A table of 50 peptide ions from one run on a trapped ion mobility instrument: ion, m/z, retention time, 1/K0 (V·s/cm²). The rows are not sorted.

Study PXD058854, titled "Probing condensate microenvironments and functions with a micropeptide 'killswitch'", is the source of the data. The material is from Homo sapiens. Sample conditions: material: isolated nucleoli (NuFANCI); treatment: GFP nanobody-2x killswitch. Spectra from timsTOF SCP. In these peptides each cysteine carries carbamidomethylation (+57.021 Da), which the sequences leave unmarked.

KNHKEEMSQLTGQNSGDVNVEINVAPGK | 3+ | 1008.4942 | 29.3 min | 1.026
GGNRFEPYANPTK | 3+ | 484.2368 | 19.0 min | 0.774
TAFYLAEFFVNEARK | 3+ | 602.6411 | 54.3 min | 0.882
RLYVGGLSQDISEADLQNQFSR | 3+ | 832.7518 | 42.9 min | 0.962
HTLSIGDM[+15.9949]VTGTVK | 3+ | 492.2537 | 37.2 min | 0.792
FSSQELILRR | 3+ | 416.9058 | 29.2 min | 0.720
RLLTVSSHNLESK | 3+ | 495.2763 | 19.4 min | 0.805
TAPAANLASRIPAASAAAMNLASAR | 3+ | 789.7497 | 44.3 min | 1.070
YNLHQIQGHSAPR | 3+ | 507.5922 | 16.5 min | 0.818
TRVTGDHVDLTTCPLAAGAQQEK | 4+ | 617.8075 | 28.0 min | 0.940
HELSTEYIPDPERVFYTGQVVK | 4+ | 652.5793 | 43.7 min | 0.902
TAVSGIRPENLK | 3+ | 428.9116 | 21.4 min | 0.802
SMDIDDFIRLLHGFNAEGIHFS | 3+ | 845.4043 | 62.6 min | 0.989
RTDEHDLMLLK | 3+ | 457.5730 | 27.8 min | 0.772
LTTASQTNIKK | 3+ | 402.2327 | 11.9 min | 0.696
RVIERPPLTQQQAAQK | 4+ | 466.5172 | 16.7 min | 0.771
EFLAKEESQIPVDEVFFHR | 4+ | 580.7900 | 45.0 min | 0.849
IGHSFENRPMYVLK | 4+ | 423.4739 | 27.7 min | 0.749
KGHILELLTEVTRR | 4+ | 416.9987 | 39.8 min | 0.722
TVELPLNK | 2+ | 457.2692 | 28.5 min | 0.787
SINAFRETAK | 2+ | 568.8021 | 16.9 min | 0.872
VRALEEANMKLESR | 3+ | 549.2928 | 22.7 min | 0.836
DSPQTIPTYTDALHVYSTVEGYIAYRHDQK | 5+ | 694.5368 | 53.0 min | 0.869
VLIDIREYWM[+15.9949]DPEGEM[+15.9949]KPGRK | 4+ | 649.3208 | 40.2 min | 0.823
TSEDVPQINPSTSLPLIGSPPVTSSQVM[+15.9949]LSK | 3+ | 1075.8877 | 51.3 min | 1.105
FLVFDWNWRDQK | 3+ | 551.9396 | 50.3 min | 0.808
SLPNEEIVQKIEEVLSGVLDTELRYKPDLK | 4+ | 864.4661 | 63.6 min | 1.050
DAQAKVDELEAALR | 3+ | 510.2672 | 37.7 min | 0.785
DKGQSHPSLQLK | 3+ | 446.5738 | 16.5 min | 0.779
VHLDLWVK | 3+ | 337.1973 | 37.2 min | 0.703
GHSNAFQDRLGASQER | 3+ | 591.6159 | 16.8 min | 0.827
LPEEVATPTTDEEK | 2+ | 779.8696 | 23.1 min | 1.001
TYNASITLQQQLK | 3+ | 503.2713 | 32.1 min | 0.821
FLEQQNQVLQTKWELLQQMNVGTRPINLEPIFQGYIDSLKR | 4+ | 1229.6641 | 61.4 min | 1.341
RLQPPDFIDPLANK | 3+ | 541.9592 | 42.9 min | 0.815
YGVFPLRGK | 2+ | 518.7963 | 28.4 min | 0.847
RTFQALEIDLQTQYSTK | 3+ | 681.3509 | 39.7 min | 0.929
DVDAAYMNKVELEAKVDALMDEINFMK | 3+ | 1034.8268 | 61.2 min | 1.147
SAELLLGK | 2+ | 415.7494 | 28.6 min | 0.748
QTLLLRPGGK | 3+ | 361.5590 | 22.7 min | 0.700
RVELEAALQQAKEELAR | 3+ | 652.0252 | 42.3 min | 0.958
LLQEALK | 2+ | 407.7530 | 23.1 min | 0.753
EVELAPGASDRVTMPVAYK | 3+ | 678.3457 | 36.4 min | 0.877
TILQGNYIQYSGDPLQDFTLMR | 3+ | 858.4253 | 58.1 min | 0.972
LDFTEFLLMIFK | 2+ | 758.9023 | 65.3 min | 1.078
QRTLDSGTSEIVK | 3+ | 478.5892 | 18.7 min | 0.827
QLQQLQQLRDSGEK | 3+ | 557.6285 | 23.5 min | 0.822
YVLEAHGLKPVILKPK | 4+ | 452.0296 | 31.7 min | 0.793
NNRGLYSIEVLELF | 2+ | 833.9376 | 61.1 min | 1.055
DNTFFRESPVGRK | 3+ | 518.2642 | 25.1 min | 0.778